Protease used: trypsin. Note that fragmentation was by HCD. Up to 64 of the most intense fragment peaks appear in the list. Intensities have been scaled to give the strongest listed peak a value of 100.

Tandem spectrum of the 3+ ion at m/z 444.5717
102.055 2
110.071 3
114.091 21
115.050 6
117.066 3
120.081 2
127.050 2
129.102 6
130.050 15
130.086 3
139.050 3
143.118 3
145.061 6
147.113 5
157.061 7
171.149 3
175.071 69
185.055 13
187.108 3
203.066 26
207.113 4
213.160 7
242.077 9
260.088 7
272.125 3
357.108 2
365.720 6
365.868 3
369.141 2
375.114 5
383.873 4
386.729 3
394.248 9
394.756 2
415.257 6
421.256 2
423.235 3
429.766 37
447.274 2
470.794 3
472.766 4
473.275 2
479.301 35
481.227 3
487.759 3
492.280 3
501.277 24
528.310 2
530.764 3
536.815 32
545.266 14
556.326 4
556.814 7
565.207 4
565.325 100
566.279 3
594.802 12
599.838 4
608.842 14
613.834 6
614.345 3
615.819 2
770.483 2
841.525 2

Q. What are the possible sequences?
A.
  DSGDVAALRGSRK | 99%

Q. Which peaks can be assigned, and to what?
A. 565.325 y11^2 | 175.071 a2 | 429.766 y8^2 | 479.301 y9^2 | 536.815 y10^2 | 203.066 b2 | 608.842 y12^2 | 185.055 b2-18 | 394.248 y7^2 | 242.077 b3-18 | 556.814 y11-17^2 | 260.088 b3 | 129.102 y1-18 | 145.061 internal SG | 147.113 y1 | 375.114 b4 | 599.838 y12-18^2 | 117.066 internal SG-28 | 130.086 y1-17 | 272.125 internal GDV | 357.108 b4-18 | 127.050 internal SG-18 | 421.256 y8-17^2